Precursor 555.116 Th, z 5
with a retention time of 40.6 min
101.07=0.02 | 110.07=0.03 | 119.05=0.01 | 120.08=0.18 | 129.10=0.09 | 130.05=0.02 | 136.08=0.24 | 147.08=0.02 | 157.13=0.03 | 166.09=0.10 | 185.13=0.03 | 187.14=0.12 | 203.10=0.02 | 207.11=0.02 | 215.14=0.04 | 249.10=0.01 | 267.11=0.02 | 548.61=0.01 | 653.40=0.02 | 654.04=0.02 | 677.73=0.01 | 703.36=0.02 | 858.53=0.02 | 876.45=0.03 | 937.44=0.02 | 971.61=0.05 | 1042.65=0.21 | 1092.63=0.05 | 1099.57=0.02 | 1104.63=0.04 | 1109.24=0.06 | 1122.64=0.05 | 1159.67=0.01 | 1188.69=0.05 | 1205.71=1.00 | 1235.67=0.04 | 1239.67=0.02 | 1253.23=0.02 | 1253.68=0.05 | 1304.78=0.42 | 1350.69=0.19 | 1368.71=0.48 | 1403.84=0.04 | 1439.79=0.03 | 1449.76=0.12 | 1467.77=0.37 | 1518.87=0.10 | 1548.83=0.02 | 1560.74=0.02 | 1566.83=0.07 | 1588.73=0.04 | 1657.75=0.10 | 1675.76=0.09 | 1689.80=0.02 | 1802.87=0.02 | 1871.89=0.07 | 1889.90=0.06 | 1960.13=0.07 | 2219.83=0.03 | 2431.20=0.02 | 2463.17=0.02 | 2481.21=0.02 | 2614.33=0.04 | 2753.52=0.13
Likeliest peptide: EHAKRKTVTAMDVVYALKRQGRTL, 0.90
Mods: none
Calculated monoisotopic mass: 2770.5388 Da
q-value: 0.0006
Ion assignments: 101.07 is imm. Q | 110.07 is imm. H | 136.08 is imm. Y | 157.13 is int. AL-CO | 185.13 is int. AL | 215.14 is y2-H2O | 249.10 is b2-H2O | 267.11 is b2 | 858.53 is y7 | 971.61 is y8 | 1042.65 is y9 | 1104.63 is b10-H2O | 1122.64 is b10 | 1188.69 is y10-NH3 | 1205.71 is y10 | 1235.67 is b11-H2O | 1253.23 is y22++ | 1253.68 is b11 | 1304.78 is y11 | 1350.69 is b12-H2O | 1368.71 is b12 | 1403.84 is y12 | 1449.76 is b13-H2O | 1467.77 is b13 | 1518.87 is y13 | 1548.83 is b14-H2O | 1566.83 is b14

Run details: Sampled organism(s): Mus musculus. Recorded for this sample: extract: 80% acetonitrile supernatant, HLB solid phase extraction, reduced and alkylated peptides. The peptides under study were measured in the absence of a protease digestion step. The experiment used Q Exactive as its mass spectrometer.